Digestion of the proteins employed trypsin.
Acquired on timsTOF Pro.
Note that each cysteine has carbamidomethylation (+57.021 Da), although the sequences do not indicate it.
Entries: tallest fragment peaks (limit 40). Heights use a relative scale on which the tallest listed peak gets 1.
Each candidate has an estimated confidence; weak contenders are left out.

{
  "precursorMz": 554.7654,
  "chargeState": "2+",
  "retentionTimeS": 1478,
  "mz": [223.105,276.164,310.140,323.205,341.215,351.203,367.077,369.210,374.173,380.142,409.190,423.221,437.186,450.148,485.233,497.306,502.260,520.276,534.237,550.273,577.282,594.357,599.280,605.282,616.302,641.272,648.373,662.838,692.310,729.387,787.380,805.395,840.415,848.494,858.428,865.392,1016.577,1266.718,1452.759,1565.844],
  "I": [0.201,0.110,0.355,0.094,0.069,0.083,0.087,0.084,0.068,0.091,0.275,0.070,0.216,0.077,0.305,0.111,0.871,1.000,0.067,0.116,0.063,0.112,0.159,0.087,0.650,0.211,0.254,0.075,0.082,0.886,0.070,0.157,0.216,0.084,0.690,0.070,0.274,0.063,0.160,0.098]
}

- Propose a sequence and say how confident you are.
  SYELNPETR
Match probability: 0.99

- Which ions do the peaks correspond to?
  223.11 [a2]; 276.16 [y2]; 380.14 [b3]; 485.23 [y4-NH3]; 502.26 [y4]; 599.28 [y5-NH3]; 616.30 [y5]; 729.39 [y6]; 840.42 [y7-H2O]; 858.43 [y7]

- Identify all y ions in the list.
  y2, y4, y5, y6 and y7.

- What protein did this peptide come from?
  LOW QUALITY PROTEIN: alpha-2-macroglobulin-like (LOC113115112, A0A6P6QY62, Carassius auratus), residues 196 to 204.

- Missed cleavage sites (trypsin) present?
  There are none.

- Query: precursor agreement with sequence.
  The calculated value is m/z 554.7671, and the resulting error is -3.1 ppm.